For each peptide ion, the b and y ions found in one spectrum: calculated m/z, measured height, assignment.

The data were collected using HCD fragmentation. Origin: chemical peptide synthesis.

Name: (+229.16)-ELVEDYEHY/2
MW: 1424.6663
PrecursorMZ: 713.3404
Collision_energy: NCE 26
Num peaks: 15
319.140 36 y2
359.213 3 b1
448.183 4 y3
472.297 4 b2
571.365 6 b3
611.246 11 y4
622.803 63 b8++
700.408 9 b4
726.273 3 y5
815.435 46 b5
855.316 2 y6
954.384 1 y7
978.498 20 b6
1067.468 2 y8
1107.541 100 b7

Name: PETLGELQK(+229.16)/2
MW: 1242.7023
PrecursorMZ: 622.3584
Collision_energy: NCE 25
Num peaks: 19
227.103 39 b2
328.150 44 b3
376.276 44 y1
402.245 2 y5++
441.234 20 b4
458.787 3 y6++
498.256 5 b5
504.334 63 y2
509.311 17 y7++
573.832 4 y8++
617.418 57 y3
627.298 27 b6
740.383 18 b7
746.461 27 y4
803.482 100 y5
868.441 10 b8
916.567 30 y6
1017.614 37 y7
1146.657 6 y8

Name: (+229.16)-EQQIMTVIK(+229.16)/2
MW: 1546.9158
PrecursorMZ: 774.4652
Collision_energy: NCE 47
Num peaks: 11
359.213 97 b1
376.276 60 y1
487.271 78 b2
489.360 34 y2
588.428 11 y3
615.330 100 b3
689.476 10 y4
728.414 35 b4
820.516 3 y5
859.455 24 b5
960.502 10 b6

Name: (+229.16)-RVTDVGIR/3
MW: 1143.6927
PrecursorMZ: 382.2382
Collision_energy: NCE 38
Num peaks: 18
175.119 61 y1
193.639 23 b1++
288.203 7 y2
293.697 5 b3++
345.224 66 y3
351.211 100 b4++
386.271 3 b1
400.745 10 b5++
429.256 43 b6++
444.293 71 y4
485.798 6 b7++
559.320 21 y5
586.387 2 b3
660.367 12 y6
701.414 8 b4
759.436 8 y7
800.483 1 b5
857.504 10 b6

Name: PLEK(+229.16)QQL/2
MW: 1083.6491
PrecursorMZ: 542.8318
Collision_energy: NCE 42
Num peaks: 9
132.102 27 y1
211.144 100 b2
340.187 37 b3
349.226 66 b4++
413.255 13 b5++
697.445 21 b4
745.477 39 y4
874.520 53 y5
987.604 30 y6

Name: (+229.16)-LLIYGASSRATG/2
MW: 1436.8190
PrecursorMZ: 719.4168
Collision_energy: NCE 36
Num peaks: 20
177.087 10 y2
248.124 3 y3
343.254 100 b1
404.225 3 y4
456.338 96 b2
491.257 5 y5
569.422 59 b3
595.858 33 b9++
631.377 4 b10++
649.326 6 y7
681.901 8 b11++
706.348 37 y8
732.486 21 b4
789.507 17 b5
860.544 19 b6
869.411 52 y9
947.576 8 b7
982.495 40 y10
1034.608 4 b8
1095.579 49 y11

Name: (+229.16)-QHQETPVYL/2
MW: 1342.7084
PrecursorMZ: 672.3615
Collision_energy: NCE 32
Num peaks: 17
132.102 2 y1
295.165 45 y2
358.229 7 b1
376.698 30 b4++
394.234 1 y3
427.222 100 b5++
475.748 49 b6++
491.286 18 y4
495.288 23 b2
525.282 63 b7++
592.334 2 y5
606.814 5 b8++
623.346 11 b3
752.389 24 b4
853.437 51 b5
950.489 1 b6
1049.558 16 b7

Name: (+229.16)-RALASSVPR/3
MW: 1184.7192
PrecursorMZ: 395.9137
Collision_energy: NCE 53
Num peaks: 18
175.119 100 y1
193.639 67 b1++
229.158 15 b2++
272.172 57 y2
285.700 11 b3++
321.218 8 b4++
364.734 8 b5++
371.240 9 y3
386.271 13 b1
408.250 1 b6++
457.308 5 b2
458.272 11 y4
545.304 10 y5
570.393 5 b3
616.341 7 y6
641.430 2 b4
728.462 2 b5
800.462 1 y8

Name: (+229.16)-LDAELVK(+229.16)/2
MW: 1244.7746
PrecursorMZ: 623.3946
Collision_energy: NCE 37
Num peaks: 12
343.254 38 b1
376.276 82 y1
458.281 100 b2
475.344 41 y2
529.318 21 b3
588.428 37 y3
658.361 77 b4
717.471 18 y4
771.445 65 b5
788.508 59 y5
870.513 45 b6
903.535 42 y6

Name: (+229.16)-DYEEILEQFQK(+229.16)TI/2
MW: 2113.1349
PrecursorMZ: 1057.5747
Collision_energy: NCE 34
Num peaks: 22
345.197 80 b1
508.260 27 b2
590.407 46 y3
637.303 54 b3
718.466 31 y4
766.346 100 b4
865.534 31 y5
879.430 71 b5
941.504 55 b11++
992.027 30 b12++
992.514 74 b6
993.593 35 y6
1121.556 38 b7
1122.636 38 y7
1235.720 31 y8
1249.615 21 b8
1348.804 12 y9
1396.683 9 b9
1477.846 9 y10
1524.742 7 b10
1606.889 5 y11
1769.952 5 y12

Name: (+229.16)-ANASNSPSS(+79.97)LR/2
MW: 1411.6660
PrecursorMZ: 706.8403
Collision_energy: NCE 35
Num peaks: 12
175.119 100 y1
288.203 76 y2
301.207 37 b1
415.250 25 b2
486.287 22 b3
573.319 24 b4
639.286 7 y5
687.362 48 b5
774.394 72 b6
871.447 4 b7
958.479 4 b8
1238.562 4 b10

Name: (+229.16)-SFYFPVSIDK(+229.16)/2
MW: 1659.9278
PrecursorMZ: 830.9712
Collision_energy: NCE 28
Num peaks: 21
317.202 20 b1
376.276 79 y1
444.274 3 y6++
464.271 27 b2
491.303 17 y2
517.808 2 y7++
599.339 6 y8++
604.387 7 y3
627.334 54 b3
691.419 23 y4
774.402 81 b4
790.487 5 y5
871.455 2 b5
887.540 100 y6
970.524 11 b6
1034.608 26 y7
1057.556 5 b7
1170.640 5 b8
1197.672 12 y8
1285.667 33 b9
1344.740 8 y9

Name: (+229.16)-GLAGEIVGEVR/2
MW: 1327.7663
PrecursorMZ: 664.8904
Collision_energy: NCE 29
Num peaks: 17
175.119 31 y1
274.187 100 y2
287.192 7 b1
400.276 17 b2
460.251 4 y4
471.313 11 b3
559.320 3 y5
657.377 31 b5
672.404 18 y6
770.461 21 b6
858.468 10 y8
869.529 19 b7
926.551 7 b8
929.505 17 y9
1042.589 3 y10
1055.593 69 b9
1154.662 15 b10